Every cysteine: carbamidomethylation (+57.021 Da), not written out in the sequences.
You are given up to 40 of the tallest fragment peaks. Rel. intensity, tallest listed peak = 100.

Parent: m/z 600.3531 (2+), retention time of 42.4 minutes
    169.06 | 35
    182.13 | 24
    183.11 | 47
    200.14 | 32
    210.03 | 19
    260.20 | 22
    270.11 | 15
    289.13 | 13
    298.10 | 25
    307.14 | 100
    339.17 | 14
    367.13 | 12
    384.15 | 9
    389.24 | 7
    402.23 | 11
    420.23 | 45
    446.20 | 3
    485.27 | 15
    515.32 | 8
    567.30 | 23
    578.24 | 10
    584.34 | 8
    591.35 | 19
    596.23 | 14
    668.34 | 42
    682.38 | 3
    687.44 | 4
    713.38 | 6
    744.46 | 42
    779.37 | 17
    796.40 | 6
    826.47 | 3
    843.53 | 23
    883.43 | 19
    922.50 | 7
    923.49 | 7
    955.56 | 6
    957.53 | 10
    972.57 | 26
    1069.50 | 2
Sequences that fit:
- QVEVGGKLELK: 99%
Mods: none
Calculated mass: 1198.6921 Da
Bonds covered: 6 of 10
From protein: Complement component C8 alpha chain (c8a, A0A1S3LZ65)
Order not shown by the fragments: Q1-V2, G6-L8, L10-K11
Fragment assignments: a2 200.14; y2 260.20; b3-18 339.17; y3 389.24; prec-18^2 591.35; y6 687.44; y7 744.46; y8 843.53; b9-18 922.50; b9-17 923.49; y9 972.57

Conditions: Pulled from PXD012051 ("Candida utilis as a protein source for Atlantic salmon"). Taxon: Salmo salar. Digest: trypsin. Recorded on Q Exactive.